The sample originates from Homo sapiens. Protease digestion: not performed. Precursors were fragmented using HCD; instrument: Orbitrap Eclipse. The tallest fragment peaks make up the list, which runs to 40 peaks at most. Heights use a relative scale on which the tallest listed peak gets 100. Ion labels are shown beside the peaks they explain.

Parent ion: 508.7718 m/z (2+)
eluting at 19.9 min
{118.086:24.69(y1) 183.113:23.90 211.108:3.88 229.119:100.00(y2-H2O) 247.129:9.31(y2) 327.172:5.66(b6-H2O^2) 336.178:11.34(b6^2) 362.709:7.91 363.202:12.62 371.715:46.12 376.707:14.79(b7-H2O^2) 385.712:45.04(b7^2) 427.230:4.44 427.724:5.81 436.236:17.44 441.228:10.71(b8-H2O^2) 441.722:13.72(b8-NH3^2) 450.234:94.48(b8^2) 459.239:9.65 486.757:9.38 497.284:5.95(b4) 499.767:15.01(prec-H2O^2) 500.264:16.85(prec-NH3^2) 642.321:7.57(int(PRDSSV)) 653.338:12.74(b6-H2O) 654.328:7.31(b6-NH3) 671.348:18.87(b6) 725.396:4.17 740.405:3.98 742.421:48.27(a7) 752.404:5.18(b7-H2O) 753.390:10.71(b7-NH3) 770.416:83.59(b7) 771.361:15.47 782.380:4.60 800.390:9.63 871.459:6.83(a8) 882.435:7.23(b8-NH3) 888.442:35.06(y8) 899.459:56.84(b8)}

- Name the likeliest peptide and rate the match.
  - KPRDSSVEV (near certain)

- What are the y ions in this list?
  y1, y2 and y8.

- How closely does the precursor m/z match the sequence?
  By calculation the m/z is 508.7722, which means an error of -0.8 ppm.

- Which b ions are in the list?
  b4, b6, b7 and b8.

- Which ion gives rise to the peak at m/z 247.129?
  m/z 247.129 = y2; the last 2 residues (EV), charge 1+.